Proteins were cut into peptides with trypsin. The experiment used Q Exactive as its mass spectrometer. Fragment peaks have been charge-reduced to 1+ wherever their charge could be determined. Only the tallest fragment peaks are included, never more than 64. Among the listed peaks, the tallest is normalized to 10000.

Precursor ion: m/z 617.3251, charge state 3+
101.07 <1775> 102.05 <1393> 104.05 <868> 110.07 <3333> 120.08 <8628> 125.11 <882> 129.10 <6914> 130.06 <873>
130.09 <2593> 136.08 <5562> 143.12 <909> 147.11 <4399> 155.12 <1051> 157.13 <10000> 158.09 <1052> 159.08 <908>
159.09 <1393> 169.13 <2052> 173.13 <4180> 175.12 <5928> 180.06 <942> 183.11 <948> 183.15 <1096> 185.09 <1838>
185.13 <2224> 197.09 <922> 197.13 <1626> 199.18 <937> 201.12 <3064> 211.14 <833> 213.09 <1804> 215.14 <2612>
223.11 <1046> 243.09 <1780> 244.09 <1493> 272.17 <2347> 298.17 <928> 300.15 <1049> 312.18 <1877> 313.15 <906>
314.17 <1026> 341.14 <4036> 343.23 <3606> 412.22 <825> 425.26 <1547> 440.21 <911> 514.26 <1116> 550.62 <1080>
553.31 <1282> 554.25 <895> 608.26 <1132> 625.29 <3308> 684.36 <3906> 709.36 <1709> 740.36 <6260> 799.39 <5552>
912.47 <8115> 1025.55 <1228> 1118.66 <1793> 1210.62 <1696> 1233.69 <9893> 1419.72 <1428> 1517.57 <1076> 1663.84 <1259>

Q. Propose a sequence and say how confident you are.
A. LSPDQVNAILDMQLHR (confident, 99%)

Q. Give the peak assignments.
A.
mz,ion
175.12,y1
312.18,y2
425.26,y3
684.36,y5
799.39,y6
912.47,y7
1025.55,y8
1210.62,y10
550.62,y14+++
201.12,b2
298.17,b3
158.09,y1-NH3
1419.72,y12-H2O
183.11,b2-H2O
173.13,a2
341.14,int. PDQ
440.21,int. PDQV
554.25,int. PDQVN
625.29,int. PDQVNA
101.07,imm(Q)
104.05,imm(M)
110.07,imm(H)